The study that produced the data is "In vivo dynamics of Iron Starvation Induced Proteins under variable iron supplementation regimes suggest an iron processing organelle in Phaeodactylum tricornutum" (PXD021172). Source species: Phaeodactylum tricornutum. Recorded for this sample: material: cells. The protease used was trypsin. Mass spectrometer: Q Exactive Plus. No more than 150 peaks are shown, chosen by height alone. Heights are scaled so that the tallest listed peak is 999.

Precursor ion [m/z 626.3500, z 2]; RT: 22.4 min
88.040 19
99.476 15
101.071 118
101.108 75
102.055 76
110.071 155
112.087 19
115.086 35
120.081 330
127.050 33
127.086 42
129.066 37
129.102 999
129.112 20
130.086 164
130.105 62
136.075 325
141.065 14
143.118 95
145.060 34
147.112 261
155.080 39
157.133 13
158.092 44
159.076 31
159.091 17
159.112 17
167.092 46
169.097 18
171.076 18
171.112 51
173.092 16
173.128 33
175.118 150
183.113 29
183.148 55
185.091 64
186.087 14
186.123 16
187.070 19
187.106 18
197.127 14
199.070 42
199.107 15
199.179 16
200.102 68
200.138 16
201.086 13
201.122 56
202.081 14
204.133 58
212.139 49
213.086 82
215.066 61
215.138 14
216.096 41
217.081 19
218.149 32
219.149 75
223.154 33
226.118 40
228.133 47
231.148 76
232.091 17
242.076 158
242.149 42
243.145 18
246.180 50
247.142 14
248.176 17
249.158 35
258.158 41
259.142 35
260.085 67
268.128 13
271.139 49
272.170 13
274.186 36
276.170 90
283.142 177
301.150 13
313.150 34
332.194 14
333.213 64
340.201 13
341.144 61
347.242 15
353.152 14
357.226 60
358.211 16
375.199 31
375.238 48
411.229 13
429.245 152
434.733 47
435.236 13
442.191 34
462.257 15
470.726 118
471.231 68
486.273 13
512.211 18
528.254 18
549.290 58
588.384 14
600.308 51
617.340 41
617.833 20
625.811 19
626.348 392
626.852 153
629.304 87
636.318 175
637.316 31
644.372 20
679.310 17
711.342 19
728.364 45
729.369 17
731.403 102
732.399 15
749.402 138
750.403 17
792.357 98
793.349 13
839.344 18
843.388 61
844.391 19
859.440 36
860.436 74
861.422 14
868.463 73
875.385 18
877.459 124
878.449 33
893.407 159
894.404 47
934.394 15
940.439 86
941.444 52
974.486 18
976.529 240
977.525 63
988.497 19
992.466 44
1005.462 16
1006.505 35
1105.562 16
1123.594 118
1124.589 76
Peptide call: KFVQISSESVK - 99%
Modified residues: none | Elemental formula: C56H94N14O18 | Error: -1.3 ppm | Share of listed intensity explained: 46% | Taxon: Phaeodactylum tricornutum | Observed mass: 1250.685 Da | Order taken from the database: none
What each peak is: 147.112 -> y1 | 246.180 -> y2 | 333.213 -> y3 | 462.257 -> y4 | 549.290 -> y5 | 636.318 -> y6 | 749.402 -> y7 | 877.459 -> y8 | 976.529 -> y9 | 1123.594 -> y10 | 276.170 -> b2 | 375.238 -> b3 | 129.102 -> y1-H2O | 130.086 -> y1-NH3 | 860.436 -> y8-NH3 | 258.158 -> b2-H2O | 259.142 -> b2-NH3 | 357.226 -> b3-H2O | 358.211 -> b3-NH3 | 486.273 -> b4-NH3 | 101.108 -> a1 | 248.176 -> a2 | 347.242 -> a3 | 617.340 -> parent-H2O^2 | 617.833 -> parent-NH3^2 | 626.348 -> parent^2 | 375.199 -> int. FVQ | 101.071 -> imm. Q | 102.055 -> imm. E | 120.081 -> imm. F | 130.105 -> y1-H2O iso1 | 626.852 -> parent^2 iso1 | 637.316 -> y6 iso1 | 750.403 -> y7 iso1 | 977.525 -> y9 iso1 | 1124.589 -> y10 iso1